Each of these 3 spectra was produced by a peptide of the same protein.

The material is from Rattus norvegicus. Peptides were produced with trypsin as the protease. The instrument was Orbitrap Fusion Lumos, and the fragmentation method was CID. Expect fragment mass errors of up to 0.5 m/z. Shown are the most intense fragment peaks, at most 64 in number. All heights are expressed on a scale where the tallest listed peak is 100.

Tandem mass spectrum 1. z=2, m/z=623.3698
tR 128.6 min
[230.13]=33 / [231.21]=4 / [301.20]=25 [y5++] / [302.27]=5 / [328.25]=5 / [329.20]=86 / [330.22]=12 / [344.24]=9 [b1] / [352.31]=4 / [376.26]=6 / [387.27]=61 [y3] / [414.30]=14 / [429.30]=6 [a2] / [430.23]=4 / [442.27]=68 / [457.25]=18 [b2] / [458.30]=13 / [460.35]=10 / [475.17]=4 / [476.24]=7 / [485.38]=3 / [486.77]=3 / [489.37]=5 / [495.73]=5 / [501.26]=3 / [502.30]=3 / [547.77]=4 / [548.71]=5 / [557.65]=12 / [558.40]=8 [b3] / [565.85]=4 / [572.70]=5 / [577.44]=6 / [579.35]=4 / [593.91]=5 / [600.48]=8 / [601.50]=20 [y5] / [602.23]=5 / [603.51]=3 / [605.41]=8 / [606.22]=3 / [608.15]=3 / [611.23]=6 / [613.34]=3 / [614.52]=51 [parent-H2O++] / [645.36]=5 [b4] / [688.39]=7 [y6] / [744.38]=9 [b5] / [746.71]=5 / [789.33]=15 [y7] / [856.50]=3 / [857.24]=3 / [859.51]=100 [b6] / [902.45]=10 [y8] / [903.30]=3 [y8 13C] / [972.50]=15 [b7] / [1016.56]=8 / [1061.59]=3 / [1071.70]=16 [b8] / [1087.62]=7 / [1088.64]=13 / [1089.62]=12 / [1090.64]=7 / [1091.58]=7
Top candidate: (tmt)-NLTSVDLVR
Certainty: 0.99

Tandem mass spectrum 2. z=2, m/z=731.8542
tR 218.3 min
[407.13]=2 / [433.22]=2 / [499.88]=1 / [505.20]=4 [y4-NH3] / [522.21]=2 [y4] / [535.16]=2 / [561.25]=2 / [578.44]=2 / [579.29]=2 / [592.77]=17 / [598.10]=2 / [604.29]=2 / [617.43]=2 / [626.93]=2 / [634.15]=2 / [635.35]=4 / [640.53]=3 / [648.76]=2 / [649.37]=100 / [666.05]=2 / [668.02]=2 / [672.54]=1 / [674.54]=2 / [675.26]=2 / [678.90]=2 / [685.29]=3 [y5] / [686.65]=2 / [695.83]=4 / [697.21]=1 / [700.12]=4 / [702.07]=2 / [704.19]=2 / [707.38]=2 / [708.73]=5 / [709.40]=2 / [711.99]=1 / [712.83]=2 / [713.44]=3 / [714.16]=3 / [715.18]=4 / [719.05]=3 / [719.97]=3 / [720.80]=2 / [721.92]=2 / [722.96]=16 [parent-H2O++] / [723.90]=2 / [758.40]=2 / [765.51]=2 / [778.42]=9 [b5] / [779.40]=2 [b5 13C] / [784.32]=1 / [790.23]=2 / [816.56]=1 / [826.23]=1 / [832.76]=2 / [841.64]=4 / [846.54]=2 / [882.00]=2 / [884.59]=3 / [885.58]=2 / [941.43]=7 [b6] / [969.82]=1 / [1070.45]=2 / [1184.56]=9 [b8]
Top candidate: (tmt)-YDGNVYENLF
Certainty: 0.99

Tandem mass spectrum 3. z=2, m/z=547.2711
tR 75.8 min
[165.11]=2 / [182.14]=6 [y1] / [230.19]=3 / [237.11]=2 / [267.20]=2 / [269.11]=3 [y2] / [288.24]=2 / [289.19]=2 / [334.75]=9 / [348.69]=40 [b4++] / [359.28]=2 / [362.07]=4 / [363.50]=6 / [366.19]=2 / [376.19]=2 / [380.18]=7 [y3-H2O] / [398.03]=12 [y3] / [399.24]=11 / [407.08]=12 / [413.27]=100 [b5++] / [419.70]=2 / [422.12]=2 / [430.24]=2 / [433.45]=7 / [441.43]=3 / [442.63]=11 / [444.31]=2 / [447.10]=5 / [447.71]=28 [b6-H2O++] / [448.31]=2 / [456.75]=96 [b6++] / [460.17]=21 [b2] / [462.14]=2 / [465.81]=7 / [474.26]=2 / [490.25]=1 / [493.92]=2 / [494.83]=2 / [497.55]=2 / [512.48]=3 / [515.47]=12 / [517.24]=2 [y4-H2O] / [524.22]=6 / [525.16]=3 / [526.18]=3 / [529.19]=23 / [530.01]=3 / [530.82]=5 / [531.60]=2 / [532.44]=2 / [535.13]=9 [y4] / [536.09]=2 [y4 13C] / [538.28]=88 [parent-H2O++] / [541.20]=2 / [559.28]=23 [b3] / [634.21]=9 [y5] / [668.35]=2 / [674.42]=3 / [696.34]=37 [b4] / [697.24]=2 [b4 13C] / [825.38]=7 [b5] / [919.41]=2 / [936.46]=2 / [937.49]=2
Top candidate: (tmt)-TEVHESY
Certainty: 0.98

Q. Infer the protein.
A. Peroxisomal acyl-coenzyme A oxidase 1 (Acox1, P07872).

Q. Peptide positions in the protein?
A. NLTSVDLVR (517-525), YDGNVYENLF (624-633), TEVHESY (644-650).

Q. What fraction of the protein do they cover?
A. In residues: 26 of 661, or 4%.